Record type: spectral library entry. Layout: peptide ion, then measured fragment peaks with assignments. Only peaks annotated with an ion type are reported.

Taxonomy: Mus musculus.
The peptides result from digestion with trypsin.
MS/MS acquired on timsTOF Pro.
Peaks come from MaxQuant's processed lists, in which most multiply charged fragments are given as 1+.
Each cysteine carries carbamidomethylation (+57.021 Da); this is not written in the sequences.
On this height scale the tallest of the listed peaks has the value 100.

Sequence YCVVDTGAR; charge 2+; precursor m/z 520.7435
ion 1040.481: 100 [precursor] | ion 717.387: 92 [y7] | ion 618.318: 55 [y6]
ion 877.419: 28 [y8] | ion 324.099: 20 [b2] | ion 423.169: 13 [b3]
ion 404.225: 8 [y4] | ion 637.265: 3 [b5] | ion 303.177: 1 [y3]
Match probability: 99%